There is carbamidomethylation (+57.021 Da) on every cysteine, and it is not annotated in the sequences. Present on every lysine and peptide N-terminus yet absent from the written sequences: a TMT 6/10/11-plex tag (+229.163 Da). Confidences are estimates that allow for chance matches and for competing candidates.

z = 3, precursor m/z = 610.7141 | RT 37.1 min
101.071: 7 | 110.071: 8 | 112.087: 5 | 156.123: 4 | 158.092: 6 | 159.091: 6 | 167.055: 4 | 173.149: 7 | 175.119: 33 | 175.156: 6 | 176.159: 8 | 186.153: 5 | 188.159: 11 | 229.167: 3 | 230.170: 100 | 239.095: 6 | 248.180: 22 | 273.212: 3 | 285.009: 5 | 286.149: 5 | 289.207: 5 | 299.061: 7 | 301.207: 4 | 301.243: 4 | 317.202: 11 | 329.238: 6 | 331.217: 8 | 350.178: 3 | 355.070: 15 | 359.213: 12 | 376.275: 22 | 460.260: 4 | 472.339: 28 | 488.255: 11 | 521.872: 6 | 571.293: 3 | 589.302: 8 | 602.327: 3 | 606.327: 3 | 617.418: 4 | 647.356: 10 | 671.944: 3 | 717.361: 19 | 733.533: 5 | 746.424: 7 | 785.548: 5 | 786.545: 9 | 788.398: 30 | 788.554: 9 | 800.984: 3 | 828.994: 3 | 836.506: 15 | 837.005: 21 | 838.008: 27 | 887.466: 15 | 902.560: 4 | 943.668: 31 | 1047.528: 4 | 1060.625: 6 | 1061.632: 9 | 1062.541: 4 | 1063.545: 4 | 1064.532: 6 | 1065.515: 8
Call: EETQAVPLKK (near certain)
Mods: only the fixed ones
Molecular formula: C74[13C]12H147N16[15N]3O23
Error: -1.4 ppm
Explained intensity: 46%
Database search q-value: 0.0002
Neutral mass: 1829.120 Da
Labelled peaks:
  101.071 imm(Q)
  230.170 whole tag
  331.217 a1
  359.213 b1
  376.275 y1
  460.260 a2
  472.339 y4^2+
  488.255 b2
  521.872 y5^2+
  571.293 b3-H2O
  589.302 b3
  671.944 y8^2+
  717.361 b4
  733.533 y2
  788.398 b5
  887.466 b6
  943.668 y4

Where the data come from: Organism: Oreochromis niloticus niloticus. Nile tilapia were infected with a virulent Streptococcus agalactiae strain (HN016) or its attenuated passage-derived strain (YM001), alongside uninfected controls, to study how the pathogen causes acute meningitis. Host tissues were analysed by TMT-labelled quantitative proteomics with high-pH peptide fractionation. Proteins were subjected to digestion with trypsin. Recorded with HCD fragmentation (instrument: Q Exactive).